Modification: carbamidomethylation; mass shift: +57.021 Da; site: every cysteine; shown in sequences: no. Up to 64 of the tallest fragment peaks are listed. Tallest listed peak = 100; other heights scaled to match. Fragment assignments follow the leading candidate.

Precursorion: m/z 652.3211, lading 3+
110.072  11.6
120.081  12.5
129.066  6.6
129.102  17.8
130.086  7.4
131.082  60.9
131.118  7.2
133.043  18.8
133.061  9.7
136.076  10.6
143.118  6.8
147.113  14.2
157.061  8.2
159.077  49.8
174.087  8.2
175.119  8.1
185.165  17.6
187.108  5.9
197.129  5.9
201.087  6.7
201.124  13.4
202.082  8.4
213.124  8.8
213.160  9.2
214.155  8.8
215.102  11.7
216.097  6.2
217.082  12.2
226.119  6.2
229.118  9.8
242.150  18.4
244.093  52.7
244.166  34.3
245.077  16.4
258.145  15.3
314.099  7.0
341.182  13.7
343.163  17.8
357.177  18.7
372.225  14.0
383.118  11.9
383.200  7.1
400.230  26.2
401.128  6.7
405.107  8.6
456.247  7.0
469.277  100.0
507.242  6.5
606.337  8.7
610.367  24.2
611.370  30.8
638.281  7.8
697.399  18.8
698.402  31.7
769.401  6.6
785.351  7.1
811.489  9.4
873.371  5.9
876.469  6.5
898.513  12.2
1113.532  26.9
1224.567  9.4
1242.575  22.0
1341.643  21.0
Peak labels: 147.113 = y1, 372.225 = y3, 469.277 = y4, 606.337 = y5, 769.401 = y6, 1113.532 = y9, 1242.575 = y10, 1341.643 = y11, 159.077 = b2, 258.145 = b3, 129.102 = y1-H2O, 130.086 = y1-NH3, 1224.567 = y10-H2O, 131.082 = a2, 343.163 = internal-VDQ, 357.177 = internal-DQI, 456.247 = internal-VDQI, 110.072 = immonium H, 136.076 = immonium Y
ID: SAVDQIVESQEYHPPQK (99%)
Modified residues: none | Molecular formula: C85H131N23O30 | Error: -0.9 ppm | Bonds covered: 10 of 16 | From protein: Alpha-mannosidase (LOC118275542, A0A9R0DQQ8) | Observed mass: 1953.941 Da | Residues whose order the peaks leave open: S1-A2, D4-I6, S9-E11, P15-Q16

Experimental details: The study's record names Spodoptera frugiperda and Trichoplusia ni. Experimental condition: strain: Sf21; material: cells; extract: tryptic peptides, high pH reversed-phase prefractionated; method: MaxQuant Andromeda peak list, HCD FTMS. Protease used: trypsin. Multiply charged fragments may be listed at their singly charged m/z, since the data were charge-deconvoluted.